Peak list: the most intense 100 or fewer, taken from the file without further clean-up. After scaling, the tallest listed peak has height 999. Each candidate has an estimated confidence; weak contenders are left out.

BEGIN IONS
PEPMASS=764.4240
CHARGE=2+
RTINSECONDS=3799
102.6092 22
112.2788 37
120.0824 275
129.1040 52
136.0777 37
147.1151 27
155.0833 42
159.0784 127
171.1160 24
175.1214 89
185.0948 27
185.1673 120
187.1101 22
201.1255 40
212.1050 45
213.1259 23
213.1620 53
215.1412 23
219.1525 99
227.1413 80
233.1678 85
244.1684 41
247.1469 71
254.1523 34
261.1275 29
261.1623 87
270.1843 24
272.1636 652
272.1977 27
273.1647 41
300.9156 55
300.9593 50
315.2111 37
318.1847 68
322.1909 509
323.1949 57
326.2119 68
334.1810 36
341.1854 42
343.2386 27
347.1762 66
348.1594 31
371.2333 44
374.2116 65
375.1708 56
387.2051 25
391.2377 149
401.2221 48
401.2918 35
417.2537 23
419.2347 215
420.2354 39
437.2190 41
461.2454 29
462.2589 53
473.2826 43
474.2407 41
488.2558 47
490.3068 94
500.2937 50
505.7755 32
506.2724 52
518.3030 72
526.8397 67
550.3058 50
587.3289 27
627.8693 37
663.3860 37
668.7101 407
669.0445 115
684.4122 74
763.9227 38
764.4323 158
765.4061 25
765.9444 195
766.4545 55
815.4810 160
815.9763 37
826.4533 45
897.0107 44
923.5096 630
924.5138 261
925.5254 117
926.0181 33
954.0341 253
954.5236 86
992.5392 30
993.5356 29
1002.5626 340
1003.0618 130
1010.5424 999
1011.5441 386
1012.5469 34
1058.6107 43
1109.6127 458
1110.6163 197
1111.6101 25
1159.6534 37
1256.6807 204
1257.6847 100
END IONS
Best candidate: TGLFVSPYIIDFR
Match confidence: very strong, 99%
PTMs: none
Molecular formula: C74H110N16O19
Calculated monoisotopic mass: 1526.8133 Da
Precursor mass error: +13.2 ppm
Bond coverage: 11 of 12
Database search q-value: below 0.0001
Protein: Bifunctional folylpolyglutamate synthase/dihydrofolate synthase (KII88_01815, A0AB35FXH9)
Annotated peaks:
m/z 175.1214: y1
m/z 322.1909: y2
m/z 437.2190: y3
m/z 550.3058: y4
m/z 663.3860: y5
m/z 826.4533: y6
m/z 923.5096: y7
m/z 462.2589: y7 2+
m/z 1010.5424: y8
m/z 505.7755: y8 2+
m/z 1109.6127: y9
m/z 1256.6807: y10
m/z 159.0784: b2
m/z 272.1636: b3
m/z 419.2347: b4
m/z 518.3030: b5
m/z 992.5392: y8-H2O
m/z 254.1523: b3-H2O
m/z 401.2221: b4-H2O
m/z 500.2937: b5-H2O
m/z 587.3289: b6-H2O
m/z 244.1684: a3
m/z 391.2377: a4
m/z 490.3068: a5
m/z 171.1160: internal-GL
m/z 185.0948: internal-SP
m/z 187.1101: internal-VS
m/z 219.1525: internal-FV-CO
m/z 233.1678: internal-LF-CO
m/z 247.1469: internal-FV
m/z 261.1275: internal-PY
m/z 261.1623: internal-LF
m/z 318.1847: internal-GLF
m/z 334.1810: internal-FVS
m/z 348.1594: internal-SPY
m/z 374.2116: internal-PYI
m/z 417.2537: internal-GLFV
m/z 461.2454: internal-SPYI
m/z 120.0824: imm. F
m/z 136.0777: imm. Y
m/z 273.1647: b3 M+1
m/z 323.1949: y2 M+1
m/z 420.2354: b4 M+1
m/z 924.5138: y7 M+1
m/z 925.5254: y7 M+2
m/z 993.5356: y8-H2O M+1
m/z 1011.5441: y8 M+1
m/z 1012.5469: y8 M+2
m/z 1110.6163: y9 M+1
m/z 1111.6101: y9 M+2
m/z 1257.6847: y10 M+1

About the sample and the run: The sample: material: bacterial cells; medium: meat simulation medium; time: exponential growth phase. The digestion used trypsin. Instrument and fragmentation method: Q Exactive HF-X, HCD.